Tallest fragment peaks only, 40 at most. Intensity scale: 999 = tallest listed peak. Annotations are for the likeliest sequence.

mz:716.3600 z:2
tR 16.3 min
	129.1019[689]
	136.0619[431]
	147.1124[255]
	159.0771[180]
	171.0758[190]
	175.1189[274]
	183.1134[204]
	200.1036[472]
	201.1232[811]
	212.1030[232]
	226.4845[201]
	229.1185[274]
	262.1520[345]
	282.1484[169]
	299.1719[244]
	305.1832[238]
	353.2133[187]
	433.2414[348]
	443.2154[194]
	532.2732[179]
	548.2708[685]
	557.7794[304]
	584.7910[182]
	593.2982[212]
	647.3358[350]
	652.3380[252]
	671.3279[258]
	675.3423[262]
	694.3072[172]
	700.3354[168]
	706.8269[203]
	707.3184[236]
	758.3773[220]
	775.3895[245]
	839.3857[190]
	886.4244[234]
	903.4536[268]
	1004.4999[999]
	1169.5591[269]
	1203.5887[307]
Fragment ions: {"y1": 147.1124, "y3": 305.1832, "y4": 433.2414, "y5": 548.2708, "y6": 647.3358, "y7": 775.3895, "y8": 903.4536, "y9": 1004.4999, "y11": 1203.5887, "b2": 229.1185, "y1-H2O": 129.1019, "y7-NH3": 758.3773, "y8-NH3": 886.4244, "y10-H2O²⁺": 557.7794, "y11-H2O²⁺": 593.2982, "b3-H2O": 282.1484, "a2": 201.1232, "internal-SA": 159.0771, "internal-AQ": 200.1036, "internal-VAQ": 299.1719}
Candidate peptides: {"EVAQTQQVDQSAK": "99%"}
Modifications: none
Formula: C58H98N18O24
Theoretical neutral mass: 1430.7001 Da
Mass error: +3.7 ppm
Matched intensity: 62%
Backbone bonds with an ion: 9 of 12
Precursor neutral mass: 1430.705 Da
Residues the ladder does not order: E1-V2, A3-Q4, S11-A12

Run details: Sample from Sporothrix sp. EVs lyophilized, bead-lysed in 8 M urea, reduced (DTT), alkylated (iodoacetamide), trypsin-digested, stage-tip desalted; nanoLC C18 90-min gradient on Orbitrap Exploris 480, DDA with HCD. Digested with trypsin. Run on Orbitrap Exploris 480, fragmented with HCD.